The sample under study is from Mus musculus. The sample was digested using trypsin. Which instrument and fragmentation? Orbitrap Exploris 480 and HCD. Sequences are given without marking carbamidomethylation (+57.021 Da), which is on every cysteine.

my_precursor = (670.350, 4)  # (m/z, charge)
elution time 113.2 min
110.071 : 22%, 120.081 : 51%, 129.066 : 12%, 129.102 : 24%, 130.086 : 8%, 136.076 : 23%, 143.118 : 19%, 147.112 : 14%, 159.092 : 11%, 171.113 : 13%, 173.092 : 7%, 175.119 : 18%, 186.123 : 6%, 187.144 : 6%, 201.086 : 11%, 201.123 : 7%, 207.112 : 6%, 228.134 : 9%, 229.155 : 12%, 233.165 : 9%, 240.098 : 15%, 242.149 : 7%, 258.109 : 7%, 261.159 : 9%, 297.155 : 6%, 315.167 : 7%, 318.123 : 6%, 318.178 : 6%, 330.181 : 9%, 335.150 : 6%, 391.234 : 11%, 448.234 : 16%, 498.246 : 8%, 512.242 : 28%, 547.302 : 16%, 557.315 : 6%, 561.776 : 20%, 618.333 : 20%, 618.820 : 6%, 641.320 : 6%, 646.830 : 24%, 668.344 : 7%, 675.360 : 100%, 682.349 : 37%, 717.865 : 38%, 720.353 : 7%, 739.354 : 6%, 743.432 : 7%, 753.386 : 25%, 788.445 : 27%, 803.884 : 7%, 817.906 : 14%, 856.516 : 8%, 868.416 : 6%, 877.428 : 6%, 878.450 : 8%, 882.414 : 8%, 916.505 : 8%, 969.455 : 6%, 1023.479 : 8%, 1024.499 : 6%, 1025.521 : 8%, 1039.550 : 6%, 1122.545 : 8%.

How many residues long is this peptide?
25 amino acid residues.

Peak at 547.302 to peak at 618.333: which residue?
The gap is 71.031, which matches alanine (A), residue mass 71.037.

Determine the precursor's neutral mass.
Take the m/z, subtract 1.00728, multiply what remains by 4, and you get 2677.371 Da.

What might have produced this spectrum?
AVFWHSSAHVLGAAAEQQLGAVLCR
Confidence: fairly high
Alternative assignments: nothing close

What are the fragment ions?
110.071 immonium H, 120.081 immonium F, 129.066 int GA, 143.118 a2, 159.092 immonium W, 171.113 b2, 173.092 int AE-CO, 175.119 y1, 201.086 int AE, 228.134 int GAV, 240.098 int EQ-H2O, 242.149 int QL, 258.109 int EQ, 318.123 y2-NH3, 318.178 b3, 335.150 y2, 448.234 y3, 512.242 b9 2+, 547.302 y4, 561.776 b10 2+, 618.333 y5, 641.320 b5, 646.830 b12 2+, 675.360 y6, 682.349 b13 2+, 717.865 b14 2+, 753.386 b15 2+, 788.445 y7, 817.906 b16 2+, 868.416 b8-H2O, 916.505 y8, 1023.479 b9, 1122.545 b10

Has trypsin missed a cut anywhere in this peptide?
No missed sites.

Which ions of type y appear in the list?
y1, y2, y3, y4, y5, y6, y7 and y8.